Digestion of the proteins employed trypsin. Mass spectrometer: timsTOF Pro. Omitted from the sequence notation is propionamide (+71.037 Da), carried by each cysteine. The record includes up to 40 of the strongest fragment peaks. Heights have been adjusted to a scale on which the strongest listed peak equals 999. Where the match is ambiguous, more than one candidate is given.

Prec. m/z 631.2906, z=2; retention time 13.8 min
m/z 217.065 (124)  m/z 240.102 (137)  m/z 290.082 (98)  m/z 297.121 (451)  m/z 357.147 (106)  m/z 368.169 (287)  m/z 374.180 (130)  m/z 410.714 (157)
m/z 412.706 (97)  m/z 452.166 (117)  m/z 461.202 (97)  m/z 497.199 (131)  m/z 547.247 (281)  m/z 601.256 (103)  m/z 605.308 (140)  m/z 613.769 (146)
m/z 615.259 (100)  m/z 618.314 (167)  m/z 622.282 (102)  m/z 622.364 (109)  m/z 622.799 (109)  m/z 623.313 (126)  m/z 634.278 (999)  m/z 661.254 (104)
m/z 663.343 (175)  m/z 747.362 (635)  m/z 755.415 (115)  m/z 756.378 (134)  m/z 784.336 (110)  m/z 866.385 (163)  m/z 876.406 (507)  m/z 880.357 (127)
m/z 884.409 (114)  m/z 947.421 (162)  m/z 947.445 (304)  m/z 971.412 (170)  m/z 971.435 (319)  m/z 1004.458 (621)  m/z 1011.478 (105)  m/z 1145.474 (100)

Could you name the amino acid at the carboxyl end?
R, that is, arginine.

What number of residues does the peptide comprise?
11 residues in total.

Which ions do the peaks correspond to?
547.25: y4; 634.28: y5; 747.36: y6; 876.41: y7; 947.45: y8; 1004.46: y9; 297.12: b3-18; 497.20: b5-18; 622.28: p-18^2

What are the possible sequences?
1) EQGAELSNEER	99%

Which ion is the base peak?
m/z 634.278: y5, the last 5 residues (SNEER), charge 1+.

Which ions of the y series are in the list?
y4, y5, y6, y7, y8 and y9.

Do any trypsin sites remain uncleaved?
No, none.

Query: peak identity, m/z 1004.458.
What appears at m/z 1004.458 is y9, namely the last 9 residues (GAELSNEER), charge 1+.